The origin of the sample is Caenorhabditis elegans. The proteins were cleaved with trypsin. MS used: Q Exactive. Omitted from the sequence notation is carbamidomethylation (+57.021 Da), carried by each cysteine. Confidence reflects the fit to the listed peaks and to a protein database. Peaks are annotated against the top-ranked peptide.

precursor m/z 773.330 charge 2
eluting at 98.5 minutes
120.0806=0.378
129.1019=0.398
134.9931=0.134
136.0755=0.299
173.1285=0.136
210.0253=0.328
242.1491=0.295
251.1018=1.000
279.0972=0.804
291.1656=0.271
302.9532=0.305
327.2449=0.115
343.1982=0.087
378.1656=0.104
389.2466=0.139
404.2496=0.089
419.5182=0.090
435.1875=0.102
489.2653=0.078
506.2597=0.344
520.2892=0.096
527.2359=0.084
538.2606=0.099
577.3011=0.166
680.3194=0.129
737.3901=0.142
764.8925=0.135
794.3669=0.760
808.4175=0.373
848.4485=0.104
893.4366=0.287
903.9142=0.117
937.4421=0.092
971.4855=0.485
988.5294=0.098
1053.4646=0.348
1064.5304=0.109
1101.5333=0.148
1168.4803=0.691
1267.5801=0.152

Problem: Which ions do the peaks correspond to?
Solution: 389.2466 y3, 520.2892 y4, 680.3194 y5, 794.3669 y6, 893.4366 y7, 1053.4646 y8, 527.2359 y8²⁺, 1168.4803 y9, 1267.5801 y10, 279.0972 b2, 378.1656 b3, 251.1018 a2, 136.0755 Imm-Y

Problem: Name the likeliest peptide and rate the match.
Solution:
#1 DYVDCVNCMTLR	99%
Apparently also in the isolation window: LSNEEYAADFISGK [z=2] - 291.1656 y3, 404.2496 y4, 808.4175 y8, 971.4855 y9